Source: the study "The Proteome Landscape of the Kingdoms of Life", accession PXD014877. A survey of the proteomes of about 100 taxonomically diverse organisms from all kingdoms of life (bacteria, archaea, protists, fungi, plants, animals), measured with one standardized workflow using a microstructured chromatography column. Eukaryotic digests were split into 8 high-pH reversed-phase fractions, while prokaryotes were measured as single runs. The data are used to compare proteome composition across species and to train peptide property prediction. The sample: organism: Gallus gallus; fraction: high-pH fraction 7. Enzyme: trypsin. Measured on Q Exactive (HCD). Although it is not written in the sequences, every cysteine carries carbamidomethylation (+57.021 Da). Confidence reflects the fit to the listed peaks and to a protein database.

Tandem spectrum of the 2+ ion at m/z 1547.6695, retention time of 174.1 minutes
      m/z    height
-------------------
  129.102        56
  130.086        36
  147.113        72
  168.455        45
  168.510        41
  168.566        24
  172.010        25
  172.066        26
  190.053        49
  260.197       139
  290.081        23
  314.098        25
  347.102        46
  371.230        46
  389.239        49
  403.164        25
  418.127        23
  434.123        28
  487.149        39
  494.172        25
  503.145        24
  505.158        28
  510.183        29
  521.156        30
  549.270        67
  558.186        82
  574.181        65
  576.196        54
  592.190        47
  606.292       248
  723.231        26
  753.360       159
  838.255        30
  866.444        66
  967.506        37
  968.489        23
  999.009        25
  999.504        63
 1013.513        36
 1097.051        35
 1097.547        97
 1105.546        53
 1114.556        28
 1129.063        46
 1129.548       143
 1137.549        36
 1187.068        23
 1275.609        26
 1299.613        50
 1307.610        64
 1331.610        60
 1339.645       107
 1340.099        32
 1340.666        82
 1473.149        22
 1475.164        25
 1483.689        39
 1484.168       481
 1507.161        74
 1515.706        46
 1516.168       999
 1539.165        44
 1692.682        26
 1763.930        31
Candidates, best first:
* (ac)-M(ox)EDSAMDMESM(ox)GPLRPQTFLFGCELK: favoured
* (ac)-M(ox)EDSAMDM(ox)ESMGPLRPQTFLFGCELK: outside chance
* (ac)-MEDSAM(ox)DMESM(ox)GPLRPQTFLFGCELK: outside chance
Localization is not certain.
Ions assigned for the leading candidate:
147.113,y1 +K
260.197,y2 +L
389.239,y3 +E
549.270,y4 +C
606.292,y5 +G
753.360,y6 +F
866.444,y7 +L
1013.513,y8 +F
1114.556,y9 +T
999.009,y17²⁺
190.053,b1 +(ac)-M(ox)
434.123,b3 +ED
521.156,b4 +S
592.190,b5 +A
723.231,b6 +M
838.255,b7 +D
129.102,y1-H2O
130.086,y1-NH3
371.230,y3-H2O
503.145,b4-H2O
574.181,b5-H2O
1539.165,precursor-NH3²⁺
347.102,int. GCE
403.164,int. CEL
494.172,int. FGCE